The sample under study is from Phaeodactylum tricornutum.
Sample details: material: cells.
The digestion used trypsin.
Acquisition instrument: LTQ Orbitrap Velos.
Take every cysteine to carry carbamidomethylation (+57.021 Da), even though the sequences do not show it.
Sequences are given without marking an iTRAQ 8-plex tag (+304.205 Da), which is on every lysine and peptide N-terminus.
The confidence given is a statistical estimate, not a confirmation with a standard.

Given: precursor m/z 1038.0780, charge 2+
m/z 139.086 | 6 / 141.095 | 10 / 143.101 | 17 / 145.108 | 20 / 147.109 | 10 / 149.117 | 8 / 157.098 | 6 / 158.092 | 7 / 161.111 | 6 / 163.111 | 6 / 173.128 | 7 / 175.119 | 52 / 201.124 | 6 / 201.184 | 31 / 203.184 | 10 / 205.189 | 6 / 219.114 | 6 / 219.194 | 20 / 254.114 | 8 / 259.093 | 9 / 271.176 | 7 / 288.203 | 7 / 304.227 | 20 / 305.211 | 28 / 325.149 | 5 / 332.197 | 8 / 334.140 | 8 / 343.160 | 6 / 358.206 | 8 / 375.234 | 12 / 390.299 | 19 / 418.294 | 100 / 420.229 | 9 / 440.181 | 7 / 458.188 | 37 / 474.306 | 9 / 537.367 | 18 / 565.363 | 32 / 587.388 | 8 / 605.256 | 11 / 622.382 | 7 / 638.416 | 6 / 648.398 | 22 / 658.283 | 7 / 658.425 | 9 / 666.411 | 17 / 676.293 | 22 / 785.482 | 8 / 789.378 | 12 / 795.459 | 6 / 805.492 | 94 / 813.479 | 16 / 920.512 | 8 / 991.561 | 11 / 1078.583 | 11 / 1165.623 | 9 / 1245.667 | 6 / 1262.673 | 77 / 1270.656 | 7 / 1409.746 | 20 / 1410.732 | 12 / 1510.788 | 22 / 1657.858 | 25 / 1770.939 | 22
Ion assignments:
175.119 y_1
288.203 y_2
375.234 y_3
474.306 y_4
587.388 y_5
658.425 y_6
805.492 y_7
920.512 y_8
991.561 y_9
1078.583 y_10
1165.623 y_11
1262.673 y_12
1409.746 y_13
1510.788 y_14
1657.858 y_15
418.294 b_1
565.363 b_2
666.411 b_3
813.479 b_4
1270.656 b_9
158.092 y_1-NH3
271.176 y_2-NH3
358.206 y_3-NH3
648.398 b_3-H2O
390.299 a_1
537.367 a_2
638.416 a_3
785.482 a_4
173.128 int SI-CO
201.124 int SI
219.114 int FA
332.197 int FAI
334.140 int ADF
343.160 int PSSA
458.188 int PSSAD
605.256 int PSSADF
305.211 cleaved tag
Call: LFTFPSSADFAIVSIR
Reliability: high
Alternatives: none
PTMs: only the fixed ones
Formula: C91[13C]7H151N22[15N]O26
Mass error: +0.4 ppm
Intensity explained: 71%
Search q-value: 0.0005
Source protein: Uncharacterized protein (PTTT1_LOCUS45452, A0A8J9X7E8)
Protein positions: 53-68
Neutral mass: 2074.141 Da
Stretches of unproven order: none